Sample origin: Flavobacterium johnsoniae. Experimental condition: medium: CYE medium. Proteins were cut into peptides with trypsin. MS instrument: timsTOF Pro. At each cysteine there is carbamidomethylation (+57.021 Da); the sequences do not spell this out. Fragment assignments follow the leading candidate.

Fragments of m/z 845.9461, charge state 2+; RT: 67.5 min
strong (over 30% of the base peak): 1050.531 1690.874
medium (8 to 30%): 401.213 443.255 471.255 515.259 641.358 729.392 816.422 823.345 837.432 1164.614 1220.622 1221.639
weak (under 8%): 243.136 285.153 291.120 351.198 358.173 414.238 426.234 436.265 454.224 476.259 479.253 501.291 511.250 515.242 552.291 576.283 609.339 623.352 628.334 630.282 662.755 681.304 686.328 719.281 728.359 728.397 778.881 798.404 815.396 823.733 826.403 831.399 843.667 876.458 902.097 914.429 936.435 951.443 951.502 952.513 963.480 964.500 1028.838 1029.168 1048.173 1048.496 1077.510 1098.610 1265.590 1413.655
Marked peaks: 401.213 = y3 +PER; 515.259 = y4 +N; 628.334 = y5 +I; 729.392 = y6 +T; 816.422 = y7 +S; 963.480 = y8 +F; 1050.531 = y9 +S; 1220.622 = y11 +GI; 358.173 = b4; 471.255 = b5 +I; 641.358 = b7 +GI; 728.397 = b8 +S; 798.404 = y7-H2O; 454.224 = b5-NH3; 511.250 = b6-NH3; 623.352 = b7-H2O; 837.432 = prec-NH3++; 1690.874 = prec; 426.234 = TINP internal
Best candidate: VGSNIGISFSTINPER
Confidence: confident, 99%
Monoisotopic mass: 1689.8686 Da
Precursor mass error: +5.3 ppm
Intensity explained: 56%
Protein: TonB-linked outer membrane protein, SusC/RagA family (SAMN05444388_11728, A0A1M5VF23)
Position in protein: 343-358
Order not shown by the fragments: V1-N4, G6-I7, P14-R16